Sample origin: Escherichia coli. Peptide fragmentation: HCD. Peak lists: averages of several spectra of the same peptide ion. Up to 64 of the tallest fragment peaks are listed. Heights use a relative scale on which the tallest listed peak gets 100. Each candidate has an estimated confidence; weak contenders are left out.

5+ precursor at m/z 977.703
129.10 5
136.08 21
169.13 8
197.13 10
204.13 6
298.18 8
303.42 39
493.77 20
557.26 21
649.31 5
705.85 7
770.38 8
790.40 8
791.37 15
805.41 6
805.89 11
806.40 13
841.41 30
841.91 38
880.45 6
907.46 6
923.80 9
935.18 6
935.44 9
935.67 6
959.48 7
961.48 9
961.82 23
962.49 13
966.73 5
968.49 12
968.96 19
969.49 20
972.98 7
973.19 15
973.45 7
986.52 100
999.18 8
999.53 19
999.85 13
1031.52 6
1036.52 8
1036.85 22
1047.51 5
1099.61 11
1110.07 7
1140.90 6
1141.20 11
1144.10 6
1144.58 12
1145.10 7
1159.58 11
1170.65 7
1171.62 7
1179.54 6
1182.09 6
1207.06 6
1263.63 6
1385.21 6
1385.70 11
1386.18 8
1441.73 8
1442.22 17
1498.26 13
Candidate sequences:
#1 YKRQVSGDEAYLEAAPLAELHAPAGMILPVTSGDYAIPVTNGSGAVGK	high
Mods: none; Elemental formula: C217H343N57O69S; Theoretical neutral mass: 4883.4804 Da; Intensity explained: 66%; Organism: Escherichia coli; Residues the ladder does not order: Y1-Y11, P16-H21, A22-M26, V30-Y35, P38-V39, T40-V46, G47-K48
Assigned peaks:
m/z 204.13: y2
m/z 790.40: y9
m/z 986.52: y11
m/z 493.77: y11^2
m/z 1099.61: y12
m/z 1170.65: y13
m/z 649.31: b11^2
m/z 705.85: b12^2
m/z 770.38: b13^2
m/z 805.89: b14^2
m/z 841.41: b15^2
m/z 1171.62: b21^2
m/z 1385.21: b26^2
m/z 923.80: b26^3
m/z 1441.73: b27^2
m/z 961.48: b27^3
m/z 1498.26: b28^2
m/z 999.18: b28^3
m/z 1031.52: b29^3
m/z 129.10: y1-18
m/z 968.49: y11-18
m/z 969.49: y11-17
m/z 1144.10: y24-17^2
m/z 1263.63: y27-17^2
m/z 972.98: b18-18^2
m/z 169.13: internal PV-28
m/z 197.13: internal PV
m/z 298.18: internal PVT
m/z 557.26: internal PVTSGD
m/z 136.08: Y immonium
m/z 806.40: b14^2 M+1
m/z 841.91: b15^2 M+1
m/z 961.82: b27^3 M+1
m/z 999.53: b28^3 M+1
m/z 999.85: b28^3 M+2
m/z 1385.70: b26^2 M+1
m/z 1442.22: b27^2 M+1